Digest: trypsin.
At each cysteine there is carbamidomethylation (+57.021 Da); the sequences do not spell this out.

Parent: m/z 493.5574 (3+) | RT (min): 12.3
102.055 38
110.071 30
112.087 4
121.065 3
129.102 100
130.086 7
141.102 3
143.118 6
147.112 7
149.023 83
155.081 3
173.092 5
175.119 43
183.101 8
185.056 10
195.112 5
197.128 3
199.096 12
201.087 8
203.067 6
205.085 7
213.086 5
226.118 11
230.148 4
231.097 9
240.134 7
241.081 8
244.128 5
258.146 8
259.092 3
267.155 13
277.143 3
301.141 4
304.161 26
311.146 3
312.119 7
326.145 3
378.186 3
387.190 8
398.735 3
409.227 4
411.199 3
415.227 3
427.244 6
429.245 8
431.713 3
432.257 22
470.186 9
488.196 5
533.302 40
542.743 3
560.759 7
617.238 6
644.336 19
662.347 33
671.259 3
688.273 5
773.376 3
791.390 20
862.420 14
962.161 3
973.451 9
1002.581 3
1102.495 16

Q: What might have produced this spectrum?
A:
#1 DDKEEAEETKER - very strong, 99%

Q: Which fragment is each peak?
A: 102.06 imm. E, 112.09 imm. R-NH3, 173.09 int(EA-CO), 175.12 y1, 201.09 int(EA), 203.07 a2, 213.09 int(ET-H2O), 230.15 int(TK), 231.10 int(ET), 241.08 int(EE-H2O), 244.13 int(DK), 258.15 y4-H2O^2, 259.09 int(EE), 267.16 y4^2, 304.16 y2, 387.19 y6-H2O^2, 415.23 y3-NH3, 431.71 y7^2, 432.26 y3, 470.19 b4-H2O, 488.20 b4, 533.30 y4, 560.76 y9^2, 617.24 b5, 644.34 y5-H2O, 662.35 y5, 671.26 b6-NH3, 688.27 b6, 773.38 y6-H2O, 791.39 y6, 862.42 y7, 973.45 y8-H2O, 1102.50 y9-H2O